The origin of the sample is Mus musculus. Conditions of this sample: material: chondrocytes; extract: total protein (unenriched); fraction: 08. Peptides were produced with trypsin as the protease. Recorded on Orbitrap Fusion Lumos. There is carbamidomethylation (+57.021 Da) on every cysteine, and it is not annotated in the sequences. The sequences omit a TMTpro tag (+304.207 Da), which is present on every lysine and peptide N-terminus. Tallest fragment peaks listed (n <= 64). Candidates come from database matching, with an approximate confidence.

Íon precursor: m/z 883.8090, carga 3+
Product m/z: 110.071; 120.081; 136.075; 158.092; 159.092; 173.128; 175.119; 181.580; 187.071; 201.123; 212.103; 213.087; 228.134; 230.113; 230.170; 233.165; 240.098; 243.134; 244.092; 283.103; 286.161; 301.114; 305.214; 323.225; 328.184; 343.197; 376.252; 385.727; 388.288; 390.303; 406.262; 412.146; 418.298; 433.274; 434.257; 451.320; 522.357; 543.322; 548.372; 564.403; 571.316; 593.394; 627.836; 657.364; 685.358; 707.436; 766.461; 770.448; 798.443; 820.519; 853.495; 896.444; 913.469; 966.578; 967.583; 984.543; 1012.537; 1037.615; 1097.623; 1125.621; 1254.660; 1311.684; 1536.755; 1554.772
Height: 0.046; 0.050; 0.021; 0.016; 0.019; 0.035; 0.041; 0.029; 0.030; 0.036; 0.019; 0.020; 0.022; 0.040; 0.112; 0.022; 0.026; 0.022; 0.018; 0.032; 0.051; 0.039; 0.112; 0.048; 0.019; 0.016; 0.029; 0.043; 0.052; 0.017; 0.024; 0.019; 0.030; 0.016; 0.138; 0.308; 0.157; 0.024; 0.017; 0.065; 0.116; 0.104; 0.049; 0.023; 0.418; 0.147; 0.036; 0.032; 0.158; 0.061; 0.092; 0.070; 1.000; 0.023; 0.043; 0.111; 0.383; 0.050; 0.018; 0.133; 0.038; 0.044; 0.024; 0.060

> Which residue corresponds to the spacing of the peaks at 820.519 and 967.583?
gap=147.064; residue=phenylalanine (F); residue mass=147.068

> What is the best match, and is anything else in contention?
{"EHNIDVLEGNEQFINAAK": "confident, 99%"}

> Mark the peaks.
mz,ion
110.07,H immonium
120.08,F immonium
187.07,int EG
228.13,int NI
243.13,int LE
244.09,int NE
283.10,int EGN-H2O
286.16,b(2)++
301.11,int EGN
305.21,tag ion
328.18,int IDV
406.26,a(1)
434.26,b(1)
451.32,y(1)
522.36,y(2)
543.32,a(2)
571.32,b(2)
593.39,y(3)
627.84,b(8)++
657.36,a(3)
685.36,b(3)
707.44,y(4)
770.45,a(4)
798.44,b(4)
820.52,y(5)
896.44,b(5)-NH3
913.47,b(5)
967.58,y(6)
984.54,a(6)
1012.54,b(6)
1097.62,a(7)
1125.62,b(7)
1254.66,b(8)
1311.68,b(9)
1536.76,b(11)-H2O
1554.77,b(11)

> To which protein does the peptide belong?
Trypsin (P00761, Sus scrofa), residues 60 to 77.

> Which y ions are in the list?
y1, y2, y3, y4, y5 and y6.

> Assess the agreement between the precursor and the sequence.
The computed m/z is 883.8091; the error is therefore -0.1 ppm.

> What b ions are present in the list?
b1, b2, b3, b4, b5, b6, b7, b8, b9 and b11.